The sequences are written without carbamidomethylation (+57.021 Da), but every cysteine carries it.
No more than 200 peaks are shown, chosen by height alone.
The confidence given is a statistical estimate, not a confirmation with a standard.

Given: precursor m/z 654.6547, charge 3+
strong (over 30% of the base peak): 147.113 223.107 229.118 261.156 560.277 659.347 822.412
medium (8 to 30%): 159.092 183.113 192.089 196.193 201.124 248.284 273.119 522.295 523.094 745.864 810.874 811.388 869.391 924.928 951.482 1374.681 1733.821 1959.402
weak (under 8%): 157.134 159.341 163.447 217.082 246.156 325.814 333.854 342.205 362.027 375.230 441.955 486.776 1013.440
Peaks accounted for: 147.11 = y1 +K | 261.16 = y2 +N | 486.78 = y8^2 | 1374.68 = y12 | 810.87 = y14^2 +MD | 1733.82 = y15 +L | 924.93 = y16^2 +D | 229.12 = b2 +LD | 342.21 = b3 +L | 201.12 = a2
Potential peptides:
  LDLMDEGTDAREILENK 0.90
Molecular formula: C81H136N22O32S
Monoisotopic mass: 1960.9412 Da
Matched intensity: 33%
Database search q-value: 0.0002
From protein: Dynamin (dyn-1, P39055)
Protein positions: 209-225
Organism: Caenorhabditis elegans
Stretches of unproven order: M4-D5, E6-D9, A10-E15

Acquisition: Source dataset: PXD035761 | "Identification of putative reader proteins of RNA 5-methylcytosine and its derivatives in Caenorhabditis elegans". The sample derives from Caenorhabditis elegans. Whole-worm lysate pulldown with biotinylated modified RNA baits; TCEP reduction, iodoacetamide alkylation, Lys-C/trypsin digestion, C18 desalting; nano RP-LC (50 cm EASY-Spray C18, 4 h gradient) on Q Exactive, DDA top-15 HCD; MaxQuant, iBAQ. Sample conditions: material: whole worm lysate, RNA bait pulldown; time: gravid adult; medium: NGM plates with E. coli HB101. Digestion of the proteins employed trypsin. The instrument was Q Exactive. Where isotope peaks gave a fragment's charge, it was converted to its singly charged m/z.